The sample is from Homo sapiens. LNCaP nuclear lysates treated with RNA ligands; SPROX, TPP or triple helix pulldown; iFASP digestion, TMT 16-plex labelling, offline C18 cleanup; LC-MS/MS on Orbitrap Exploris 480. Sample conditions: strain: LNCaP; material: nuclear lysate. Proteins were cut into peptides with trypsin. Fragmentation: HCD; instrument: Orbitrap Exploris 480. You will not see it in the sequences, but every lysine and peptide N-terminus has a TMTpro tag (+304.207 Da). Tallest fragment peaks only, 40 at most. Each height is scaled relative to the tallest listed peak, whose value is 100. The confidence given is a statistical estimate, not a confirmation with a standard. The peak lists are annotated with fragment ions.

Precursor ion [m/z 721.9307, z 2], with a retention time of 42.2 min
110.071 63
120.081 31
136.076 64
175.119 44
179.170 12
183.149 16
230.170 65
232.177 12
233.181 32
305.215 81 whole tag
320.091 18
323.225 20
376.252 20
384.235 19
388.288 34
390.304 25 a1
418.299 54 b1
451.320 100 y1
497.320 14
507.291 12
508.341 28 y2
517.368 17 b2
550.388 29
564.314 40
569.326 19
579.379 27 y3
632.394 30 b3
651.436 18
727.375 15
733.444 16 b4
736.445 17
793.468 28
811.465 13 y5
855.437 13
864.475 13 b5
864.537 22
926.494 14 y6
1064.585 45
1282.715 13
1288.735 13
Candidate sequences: {"LVDTMAGK": 0.99}
Formula: C51[13C]14H113N11[15N]4O18S | Precursor error: +0.6 ppm | Protein match: Mediator of RNA polymerase II transcription subunit 23 (MED23, Q9ULK4) | Position in protein: 1075-1082 | Species: Homo sapiens | Neutral mass: 1441.847 Da